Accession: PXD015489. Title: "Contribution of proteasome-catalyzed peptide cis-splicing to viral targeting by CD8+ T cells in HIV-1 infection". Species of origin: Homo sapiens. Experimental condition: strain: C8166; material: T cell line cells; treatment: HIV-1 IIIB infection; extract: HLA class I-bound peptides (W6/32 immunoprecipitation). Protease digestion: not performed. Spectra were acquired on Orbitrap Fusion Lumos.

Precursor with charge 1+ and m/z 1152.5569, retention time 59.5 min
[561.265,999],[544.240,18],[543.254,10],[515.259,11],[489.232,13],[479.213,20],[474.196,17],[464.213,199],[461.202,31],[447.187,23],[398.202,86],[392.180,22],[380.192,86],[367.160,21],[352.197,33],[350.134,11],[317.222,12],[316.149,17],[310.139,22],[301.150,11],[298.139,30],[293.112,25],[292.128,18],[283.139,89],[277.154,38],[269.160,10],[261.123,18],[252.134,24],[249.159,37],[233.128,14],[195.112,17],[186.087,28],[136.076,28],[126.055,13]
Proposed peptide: YLDSIPPGQY - 99%
Modified residues: none; Chemical formula: C54H77N11O17; Theoretical neutral mass: 1151.5499 Da; Error: -0.2 ppm; Matched intensity: 83%; Source protein: Cyclin-dependent kinase 1 (CDK1, P06493)
Assigned peaks:
310.139: y(2)
367.160: y(3)
464.213: y(4)
561.265: y(5)
277.154: b(2)
392.180: b(3)
479.213: b(4)
292.128: y(2)-H2O
544.240: y(5)-NH3
249.159: a(2)
186.087: int GQ
195.112: int PP
252.134: int PPG
283.139: int PGQ
298.139: int LDS-H2O
316.149: int LDS
380.192: int PPGQ
136.076: Y immonium